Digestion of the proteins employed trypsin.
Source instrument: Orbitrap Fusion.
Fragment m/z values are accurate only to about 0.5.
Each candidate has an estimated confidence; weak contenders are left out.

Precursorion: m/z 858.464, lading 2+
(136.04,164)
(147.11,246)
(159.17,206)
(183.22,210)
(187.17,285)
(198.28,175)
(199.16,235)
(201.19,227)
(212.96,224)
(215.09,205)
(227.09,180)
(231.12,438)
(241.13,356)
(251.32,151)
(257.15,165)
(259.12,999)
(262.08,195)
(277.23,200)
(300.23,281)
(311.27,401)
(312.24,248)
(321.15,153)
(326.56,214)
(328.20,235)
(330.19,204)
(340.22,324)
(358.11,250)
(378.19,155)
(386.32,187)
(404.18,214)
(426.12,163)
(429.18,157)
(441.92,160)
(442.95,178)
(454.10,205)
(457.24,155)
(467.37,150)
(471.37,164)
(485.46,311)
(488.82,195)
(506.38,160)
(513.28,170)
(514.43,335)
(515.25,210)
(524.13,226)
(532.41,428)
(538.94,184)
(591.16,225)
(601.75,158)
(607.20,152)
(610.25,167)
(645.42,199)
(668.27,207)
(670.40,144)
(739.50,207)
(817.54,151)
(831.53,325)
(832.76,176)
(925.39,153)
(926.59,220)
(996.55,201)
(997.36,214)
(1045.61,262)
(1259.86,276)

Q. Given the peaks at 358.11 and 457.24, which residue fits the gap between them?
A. The separation is 99.13, consistent with valine (V) at residue mass 99.07.

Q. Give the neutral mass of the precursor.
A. With 1.00728 as the proton mass, (m/z − 1.00728) × 2 = 1714.913 Da.

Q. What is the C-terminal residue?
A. K (lysine).

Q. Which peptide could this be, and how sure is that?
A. {"EEVVTIDVWLQGSLK": 0.99}

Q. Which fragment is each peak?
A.
y1	147.11
imm. W	159.17
a2	231.12
b2-H2O	241.13
b2	259.12
a3 or y3-NH3	330.19
b3-H2O	340.22
b3	358.11
y4-H2O	386.32
y4	404.18
a4	429.18
b4	457.24
y9-H2O++ or y5-H2O	514.43
y5	532.41
y6	645.42
y7	831.53
y9	1045.61
y11	1259.86

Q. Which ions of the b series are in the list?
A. b2, b3 and b4.

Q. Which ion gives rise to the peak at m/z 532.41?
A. The peak at m/z 532.41 is y5: the last 5 residues (QGSLK), charge 1+.

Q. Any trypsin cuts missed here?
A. None present.